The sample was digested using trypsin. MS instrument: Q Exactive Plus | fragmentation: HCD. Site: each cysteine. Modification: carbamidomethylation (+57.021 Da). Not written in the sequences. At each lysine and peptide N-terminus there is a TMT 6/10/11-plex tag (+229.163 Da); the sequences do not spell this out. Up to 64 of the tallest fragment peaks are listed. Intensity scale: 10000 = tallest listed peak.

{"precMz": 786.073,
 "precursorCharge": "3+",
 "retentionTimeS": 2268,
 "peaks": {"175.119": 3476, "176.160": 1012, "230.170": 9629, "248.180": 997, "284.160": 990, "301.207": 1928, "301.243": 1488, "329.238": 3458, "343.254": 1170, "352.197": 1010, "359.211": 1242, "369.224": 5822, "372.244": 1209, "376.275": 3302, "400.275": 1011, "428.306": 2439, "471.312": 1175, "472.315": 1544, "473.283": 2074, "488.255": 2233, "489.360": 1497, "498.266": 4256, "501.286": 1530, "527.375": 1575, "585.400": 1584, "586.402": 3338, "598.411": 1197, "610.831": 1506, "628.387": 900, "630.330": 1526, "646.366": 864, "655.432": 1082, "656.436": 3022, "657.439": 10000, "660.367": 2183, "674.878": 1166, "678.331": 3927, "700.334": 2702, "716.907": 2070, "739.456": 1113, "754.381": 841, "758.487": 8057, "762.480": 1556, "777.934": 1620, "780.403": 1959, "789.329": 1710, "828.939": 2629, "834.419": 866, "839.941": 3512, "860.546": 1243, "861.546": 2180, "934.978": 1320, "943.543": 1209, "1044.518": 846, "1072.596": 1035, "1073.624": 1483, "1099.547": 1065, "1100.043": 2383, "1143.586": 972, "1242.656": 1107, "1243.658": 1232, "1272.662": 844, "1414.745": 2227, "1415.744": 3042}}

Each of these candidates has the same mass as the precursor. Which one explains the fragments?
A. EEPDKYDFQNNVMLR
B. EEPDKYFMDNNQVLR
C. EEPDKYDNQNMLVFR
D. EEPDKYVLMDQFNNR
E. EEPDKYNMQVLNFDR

Option D. The b and y ion matches total 7 for A, 7 for B, 7 for C, 11 for D and 7 for E.

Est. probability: 99%
Matched peaks: 175.119 y1 | 230.170 tag ion | 359.211 b1 | 488.255 b2 | 610.831 b6²⁺ | 660.367 b7²⁺ | 678.331 y5 | 700.334 b4 | 716.907 b8²⁺ | 828.939 y11²⁺ | 839.941 b10²⁺ | 934.978 y13²⁺
Probably co-isolated: AAEEGFSYLK [z=2] - 372.244 b2 | 376.275 y1 | 489.360 y2 | 501.286 b3 | 630.330 b4 | 739.456 y4 | 834.419 b6 | 943.543 y6 | 1272.662 y9